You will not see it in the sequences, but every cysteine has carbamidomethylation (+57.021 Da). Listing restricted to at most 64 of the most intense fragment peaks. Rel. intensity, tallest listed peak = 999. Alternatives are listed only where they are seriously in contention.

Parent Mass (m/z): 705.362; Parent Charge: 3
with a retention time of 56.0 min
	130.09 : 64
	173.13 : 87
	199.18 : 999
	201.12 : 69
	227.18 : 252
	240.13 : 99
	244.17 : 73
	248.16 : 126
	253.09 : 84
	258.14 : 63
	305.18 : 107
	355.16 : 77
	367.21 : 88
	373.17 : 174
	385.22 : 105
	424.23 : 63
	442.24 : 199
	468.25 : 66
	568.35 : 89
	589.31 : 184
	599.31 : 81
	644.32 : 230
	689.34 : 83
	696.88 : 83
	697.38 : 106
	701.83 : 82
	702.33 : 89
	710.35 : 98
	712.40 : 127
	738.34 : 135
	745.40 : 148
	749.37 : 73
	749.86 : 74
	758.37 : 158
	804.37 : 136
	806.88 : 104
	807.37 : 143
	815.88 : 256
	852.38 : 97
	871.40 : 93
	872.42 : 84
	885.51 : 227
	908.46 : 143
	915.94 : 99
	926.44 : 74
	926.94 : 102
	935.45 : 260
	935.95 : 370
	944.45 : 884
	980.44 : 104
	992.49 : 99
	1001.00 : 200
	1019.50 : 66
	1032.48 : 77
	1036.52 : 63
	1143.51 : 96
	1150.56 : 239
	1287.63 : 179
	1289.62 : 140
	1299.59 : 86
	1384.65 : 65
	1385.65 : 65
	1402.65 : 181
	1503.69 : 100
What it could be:
- LLGSLDIDHNQYK(+27.99)FGHTK: high
Monoisotopic mass: 2113.0593 Da
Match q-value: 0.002
Precursor neutral mass: 2113.064 Da
Labelled peaks: 248.16 [y2]; 385.22 [y3]; 442.24 [y4]; 589.31 [y5]; 745.40 [y6]; 908.46 [y7]; 1036.52 [y8]; 1150.56 [y9]; 1287.63 [y10]; 644.32 [y10++]; 1402.65 [y11]; 701.83 [y11++]; 758.37 [y12++]; 815.88 [y13++]; 872.42 [y14++]; 915.94 [y15++]; 944.45 [y16++]; 1001.00 [y17++]; 227.18 [b2]; 130.09 [y1-NH3]; 367.21 [y3-H2O]; 424.23 [y4-H2O]; 1019.50 [y8-NH3]; 1384.65 [y11-H2O]; 749.37 [y12-H2O++]; 749.86 [y12-NH3++]; 806.88 [y13-H2O++]; 807.37 [y13-NH3++]; 935.45 [y16-H2O++]; 935.95 [y16-NH3++]; 199.18 [a2]; 173.13 [int(SL-CO)]; 201.12 [int(SL)]; 240.13 [int(LGS-H2O)]; 253.09 [int(DH)]; 258.14 [int(LGS)]; 373.17 [int(GSLD)]; 702.33 [y11++ iso1]; 1385.65 [y11-H2O iso1]

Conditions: Sample organism: Mus musculus. Conditions of this sample: material: soleus muscle fiber sarcoplasm, laser-microdissected; extract: tryptic digest. Enzymatic digestion was performed using trypsin. For these measurements the instrument was Q Exactive.